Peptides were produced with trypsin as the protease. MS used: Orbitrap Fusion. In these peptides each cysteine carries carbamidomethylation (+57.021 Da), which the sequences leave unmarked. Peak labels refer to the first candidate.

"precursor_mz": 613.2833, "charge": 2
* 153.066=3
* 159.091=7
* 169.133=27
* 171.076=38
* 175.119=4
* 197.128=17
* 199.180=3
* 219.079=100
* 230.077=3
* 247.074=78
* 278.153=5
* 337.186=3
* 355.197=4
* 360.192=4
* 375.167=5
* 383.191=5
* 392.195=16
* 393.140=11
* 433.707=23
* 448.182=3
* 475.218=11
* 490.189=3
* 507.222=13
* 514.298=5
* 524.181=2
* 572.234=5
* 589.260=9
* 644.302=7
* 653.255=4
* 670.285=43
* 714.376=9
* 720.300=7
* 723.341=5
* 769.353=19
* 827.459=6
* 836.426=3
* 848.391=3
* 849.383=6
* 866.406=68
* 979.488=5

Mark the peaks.
169.133 → PV-CO internal
197.128 → PV internal
219.079 → a2
230.077 → DN internal
247.074 → b2
278.153 → y2
360.192 → PVY internal
375.167 → y3-NH3
392.195 → y3
393.140 → YDN internal
433.707 → y7^2
475.218 → PVYD internal
507.222 → y4
524.181 → YDNM internal
589.260 → PVYDN internal
653.255 → y5-NH3
670.285 → y5
720.300 → PVYDNM internal
769.353 → y6
848.391 → y7-H2O
849.383 → y7-NH3
866.406 → y7
979.488 → y8

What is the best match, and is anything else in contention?
DMLPVYDNMK
Certainty: 99%
Other contenders: none